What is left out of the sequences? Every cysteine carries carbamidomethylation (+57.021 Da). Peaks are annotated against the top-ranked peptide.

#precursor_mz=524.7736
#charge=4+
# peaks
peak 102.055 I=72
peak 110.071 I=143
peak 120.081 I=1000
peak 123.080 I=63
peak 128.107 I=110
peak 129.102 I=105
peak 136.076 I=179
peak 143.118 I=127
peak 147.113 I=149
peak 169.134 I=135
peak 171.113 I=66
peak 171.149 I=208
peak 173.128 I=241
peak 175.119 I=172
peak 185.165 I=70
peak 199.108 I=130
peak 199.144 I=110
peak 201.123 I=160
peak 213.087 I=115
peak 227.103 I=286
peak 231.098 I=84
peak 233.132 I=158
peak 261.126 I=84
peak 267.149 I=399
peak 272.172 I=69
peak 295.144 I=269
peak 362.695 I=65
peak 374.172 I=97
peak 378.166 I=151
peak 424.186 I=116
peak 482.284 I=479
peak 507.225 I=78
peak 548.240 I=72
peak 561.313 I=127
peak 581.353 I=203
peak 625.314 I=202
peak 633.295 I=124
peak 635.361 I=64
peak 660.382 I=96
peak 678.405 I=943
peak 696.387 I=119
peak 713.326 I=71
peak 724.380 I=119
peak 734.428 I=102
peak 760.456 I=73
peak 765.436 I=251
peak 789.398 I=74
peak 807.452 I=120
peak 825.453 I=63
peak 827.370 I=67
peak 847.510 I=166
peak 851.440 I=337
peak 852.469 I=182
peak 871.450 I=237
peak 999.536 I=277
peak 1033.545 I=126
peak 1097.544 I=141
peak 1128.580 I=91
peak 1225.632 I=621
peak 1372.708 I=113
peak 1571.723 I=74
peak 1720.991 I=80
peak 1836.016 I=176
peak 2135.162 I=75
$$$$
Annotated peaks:
120.081  immonium F
678.405  y6
1225.632  y11
482.284  y4
227.103  internal PE
999.536  y9
765.436  y7
871.450  b7
581.353  y5
625.314  b5
852.469  y8
175.119  y1
233.132  a2
110.071  immonium H
1097.544  b9
199.108  internal PE-CO
561.313  b5-CH4SO
1033.545  b9-CH4SO
807.452  b7-CH4SO
724.380  b6
696.387  a6
1372.708  y12
374.172  internal FPE
660.382  b6-CH4SO
1128.580  y10
261.126  b2
102.055  immonium E
362.695  b6++
Match: M(ox)LVQHVFPEFSSPVGHLR
Match confidence: 0.99
Modified residues: oxidation on M1; Formula: C96H146N26O25S; Calculated mass: 2095.0673 Da; Share of listed intensity explained: 59%; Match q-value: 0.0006; Stretches of unproven order: M1-L2, V3-H5, G15-L17

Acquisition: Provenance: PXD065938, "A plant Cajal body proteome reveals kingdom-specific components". Sample: Nicotiana benthamiana. The sample: material: leaf nuclear fractions and isolated Cajal bodies; extract: fluorescence-activated sorted nuclei and particles, crosslink reversed; method: label-free, Orbitrap Exploris 480, top20 HCD; pooled peak list. Protease used: trypsin. Fragments with a clear isotope pattern were recalculated as singly charged ions.